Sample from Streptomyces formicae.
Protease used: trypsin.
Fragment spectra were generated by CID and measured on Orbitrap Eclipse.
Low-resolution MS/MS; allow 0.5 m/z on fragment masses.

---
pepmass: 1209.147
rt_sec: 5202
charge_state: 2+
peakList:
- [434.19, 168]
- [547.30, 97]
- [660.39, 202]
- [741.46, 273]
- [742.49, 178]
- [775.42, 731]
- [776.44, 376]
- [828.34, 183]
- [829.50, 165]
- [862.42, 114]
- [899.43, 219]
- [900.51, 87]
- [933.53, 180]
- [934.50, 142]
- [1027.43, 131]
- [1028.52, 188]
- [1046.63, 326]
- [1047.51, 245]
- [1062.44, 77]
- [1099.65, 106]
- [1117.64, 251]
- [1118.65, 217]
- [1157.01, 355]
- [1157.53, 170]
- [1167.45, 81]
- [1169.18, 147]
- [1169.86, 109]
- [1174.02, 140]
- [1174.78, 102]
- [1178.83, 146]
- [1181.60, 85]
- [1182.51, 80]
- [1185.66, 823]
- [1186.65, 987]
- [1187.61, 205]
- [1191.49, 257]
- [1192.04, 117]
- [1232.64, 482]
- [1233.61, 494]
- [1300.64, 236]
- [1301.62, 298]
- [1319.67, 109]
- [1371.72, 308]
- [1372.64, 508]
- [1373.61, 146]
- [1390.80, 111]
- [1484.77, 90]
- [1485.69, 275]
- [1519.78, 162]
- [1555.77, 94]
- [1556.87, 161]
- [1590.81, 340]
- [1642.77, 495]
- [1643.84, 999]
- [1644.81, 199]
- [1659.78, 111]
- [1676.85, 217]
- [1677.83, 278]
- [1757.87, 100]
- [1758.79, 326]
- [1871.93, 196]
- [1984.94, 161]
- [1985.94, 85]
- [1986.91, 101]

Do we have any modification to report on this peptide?
Yes. Reportable: a TMTpro tag on the N-terminus.

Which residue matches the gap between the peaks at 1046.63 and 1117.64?
Taking the difference yields 71.01, in agreement with alanine (A), residue mass 71.04.

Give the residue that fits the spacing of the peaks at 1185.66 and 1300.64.
Gap: 114.98 | Match: aspartate (D) | Residue mass: 115.03

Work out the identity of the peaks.
434.19 is b1 | 547.30 is b2 | 660.39 is b3 | 741.46 is y6 | 775.42 is b4 | 776.44 is b4 13C | 828.34 is y7 | 862.42 is b5 | 899.43 is y8 | 900.51 is y8 13C | 933.53 is b6 | 1027.43 is y9 | 1028.52 is b7-H2O | 1046.63 is b7 | 1047.51 is b7 13C | 1099.65 is b8-H2O | 1117.64 is b8 | 1118.65 is b8 13C | 1185.66 is y11 | 1232.64 is b9 | 1300.64 is y12 | 1301.62 is b10-H2O | 1319.67 is b10 | 1371.72 is y13 | 1372.64 is b11-H2O | 1373.61 is b11-H2O 13C | 1390.80 is b11 | 1484.77 is y14 | 1555.77 is y15 | 1642.77 is y16 | 1659.78 is b14-NH3 | 1676.85 is b14 | 1677.83 is b14 13C | 1757.87 is y17

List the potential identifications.
(tmtpro)-ELLDSALADSAQASPLVQER
Posterior probability: 0.99
Other possibilities: none found

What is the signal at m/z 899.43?
For m/z 899.43, the assignment is y8: the last 8 residues (ASPLVQER), charge 1+.

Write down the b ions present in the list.
b1, b2, b3, b4, b5, b6, b7, b8, b9, b10, b11 and b14.